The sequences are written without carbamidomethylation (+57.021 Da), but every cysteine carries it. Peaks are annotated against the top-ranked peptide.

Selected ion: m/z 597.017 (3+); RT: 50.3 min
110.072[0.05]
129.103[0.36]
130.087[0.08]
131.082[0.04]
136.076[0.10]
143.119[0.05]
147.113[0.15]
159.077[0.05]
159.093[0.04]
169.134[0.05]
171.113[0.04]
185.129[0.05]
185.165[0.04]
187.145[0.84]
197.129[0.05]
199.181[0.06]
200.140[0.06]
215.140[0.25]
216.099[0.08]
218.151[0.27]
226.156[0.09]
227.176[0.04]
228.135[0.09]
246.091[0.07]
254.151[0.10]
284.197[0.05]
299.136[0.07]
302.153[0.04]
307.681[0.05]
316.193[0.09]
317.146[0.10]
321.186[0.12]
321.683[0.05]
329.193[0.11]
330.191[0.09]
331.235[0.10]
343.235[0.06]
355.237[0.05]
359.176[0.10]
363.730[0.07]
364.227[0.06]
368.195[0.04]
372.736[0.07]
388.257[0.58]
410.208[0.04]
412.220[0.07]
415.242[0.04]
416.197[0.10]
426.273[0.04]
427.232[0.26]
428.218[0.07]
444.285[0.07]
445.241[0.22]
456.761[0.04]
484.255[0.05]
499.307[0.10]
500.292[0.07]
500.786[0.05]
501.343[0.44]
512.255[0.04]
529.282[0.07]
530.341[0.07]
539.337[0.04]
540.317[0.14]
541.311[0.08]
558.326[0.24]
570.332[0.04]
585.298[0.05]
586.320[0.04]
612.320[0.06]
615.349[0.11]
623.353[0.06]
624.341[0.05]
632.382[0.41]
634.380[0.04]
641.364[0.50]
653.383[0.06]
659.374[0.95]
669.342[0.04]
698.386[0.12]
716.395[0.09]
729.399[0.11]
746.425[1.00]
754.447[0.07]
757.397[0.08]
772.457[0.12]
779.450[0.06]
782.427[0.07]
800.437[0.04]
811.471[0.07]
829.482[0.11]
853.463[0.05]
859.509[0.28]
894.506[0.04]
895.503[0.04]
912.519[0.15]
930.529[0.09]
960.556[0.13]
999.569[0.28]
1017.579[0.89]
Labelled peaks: 147.113 (y_1) | 218.151 (y_2) | 331.235 (y_3) | 388.257 (y_4) | 501.343 (y_5) | 632.382 (y_6) | 746.425 (y_7) | 859.509 (y_8) | 960.556 (y_9) | 1017.579 (y_10) | 215.140 (b_2) | 343.235 (b_3) | 444.285 (b_4) | 558.326 (b_5) | 659.374 (b_6) | 330.191 (b_6^2) | 772.457 (b_7) | 829.482 (b_8) | 415.242 (b_8^2) | 930.529 (b_9) | 129.103 (y_1-18) | 130.087 (y_1-17) | 200.140 (y_2-18) | 615.349 (y_6-17) | 729.399 (y_7-17) | 999.569 (y_10-18) | 500.292 (y_10-18^2) | 197.129 (b_2-18) | 426.273 (b_4-18) | 540.317 (b_5-18) | 641.364 (b_6-18) | 321.186 (b_6-18^2) | 754.447 (b_7-18) | 811.471 (b_8-18) | 912.519 (b_9-18) | 456.761 (b_9-18^2) | 570.332 (b_11-18^2) | 187.145 (a_2) | 131.082 (GT-28 internal) | 143.119 (IG-28 internal) | 159.077 (GT internal) | 171.113 (IG internal) | 185.129 (LA internal) | 216.099 (TN internal) | 228.135 (LN internal) | 246.091 (NM internal) | 284.197 (LGL internal) | 299.136 (TNT-18 internal) | 302.153 (MLG internal) | 317.146 (TNT internal) | 355.237 (LGLA internal) | 359.176 (LNM internal) | 416.197 (NMLG internal) | 445.241 (KTNT internal)
Peptide call: TLKTNTIGTLNMLGLAK (confidence 99%)
Modifications: none | Protein match: UDP-glucuronic acid decarboxylase 1 (UXS1, Q8NBZ7) | Location: 175-191 | Taxon: Homo sapiens

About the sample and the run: Sample organism: Homo sapiens. enzyme=trypsin. Fragmented using HCD.